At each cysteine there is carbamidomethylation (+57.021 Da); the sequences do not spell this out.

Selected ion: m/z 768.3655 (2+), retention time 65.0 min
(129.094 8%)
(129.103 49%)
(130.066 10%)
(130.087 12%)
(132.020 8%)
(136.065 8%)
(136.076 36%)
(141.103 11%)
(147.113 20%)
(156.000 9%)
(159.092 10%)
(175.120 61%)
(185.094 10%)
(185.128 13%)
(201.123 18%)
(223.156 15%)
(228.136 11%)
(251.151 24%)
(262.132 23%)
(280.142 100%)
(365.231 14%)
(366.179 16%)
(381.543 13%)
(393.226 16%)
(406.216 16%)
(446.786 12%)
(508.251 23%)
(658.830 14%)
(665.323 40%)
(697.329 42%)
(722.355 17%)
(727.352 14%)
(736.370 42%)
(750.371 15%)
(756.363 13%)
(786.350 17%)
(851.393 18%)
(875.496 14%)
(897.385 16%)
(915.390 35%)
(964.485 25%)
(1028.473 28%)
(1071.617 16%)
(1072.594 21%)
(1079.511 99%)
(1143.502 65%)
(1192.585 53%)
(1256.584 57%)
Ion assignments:
m/z 175.120: y1
m/z 223.156: int(HL-CO)
m/z 251.151: int(HL)
m/z 262.132: b3-H2O
m/z 280.142: b3
m/z 365.231: a4
m/z 366.179: int(HLD)
m/z 393.226: b4
m/z 508.251: b5
m/z 665.323: y11-CH4SO++
m/z 697.329: y11++
m/z 736.370: p-CH4SO++
m/z 750.371: b7
m/z 786.350: y6
m/z 851.393: y7-CH4SO
m/z 897.385: y7-H2O
m/z 915.390: y7
m/z 1028.473: y8
m/z 1143.502: y9
m/z 1192.585: y10-CH4SO
m/z 1256.584: y10
Potential peptides: {"AAHLDIETFTM(+15.99)DR": "99%"}
Calculated mass: 1534.7086 Da
Precursor mass error: +5.1 ppm
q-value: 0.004
Neutral mass: 1534.716 Da

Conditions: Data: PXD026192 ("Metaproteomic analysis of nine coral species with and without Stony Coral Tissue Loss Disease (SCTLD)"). Conditions of this sample: organism: Diploria labyrinthiformis; material: coral nubbin (tissue with skeleton). The proteins were cleaved with trypsin. Note that the instrument was Orbitrap Fusion Lumos.